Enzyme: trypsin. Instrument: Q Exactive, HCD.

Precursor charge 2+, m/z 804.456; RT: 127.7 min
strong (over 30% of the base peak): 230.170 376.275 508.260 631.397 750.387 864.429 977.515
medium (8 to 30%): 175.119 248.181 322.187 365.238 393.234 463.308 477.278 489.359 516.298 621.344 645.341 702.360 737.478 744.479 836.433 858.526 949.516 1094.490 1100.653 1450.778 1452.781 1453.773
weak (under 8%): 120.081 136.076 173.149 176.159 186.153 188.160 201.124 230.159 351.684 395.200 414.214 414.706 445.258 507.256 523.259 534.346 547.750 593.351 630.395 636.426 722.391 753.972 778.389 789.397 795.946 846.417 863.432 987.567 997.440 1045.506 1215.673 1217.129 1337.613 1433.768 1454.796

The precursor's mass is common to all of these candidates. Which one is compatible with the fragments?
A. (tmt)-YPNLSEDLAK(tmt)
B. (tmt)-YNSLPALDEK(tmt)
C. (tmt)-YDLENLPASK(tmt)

Candidate C: (tmt)-YDLENLPASK(tmt).

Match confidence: 99%
Ion assignments:
mz,ion
376.275,y(1)
463.308,y(2)
534.346,y(3)
631.397,y(4)
744.479,y(5)
858.526,y(6)
987.567,y(7)
1100.653,y(8)
1215.673,y(9)
393.234,b(1)
508.260,b(2)
621.344,b(3)
750.387,b(4)
864.429,b(5)
977.515,b(6)
846.417,b(5)-H2O
365.238,a(1)
593.351,a(3)
722.391,a(4)
836.433,a(5)
949.516,a(6)
795.946,p-NH3++
136.076,Imm-Y
230.170,whole tag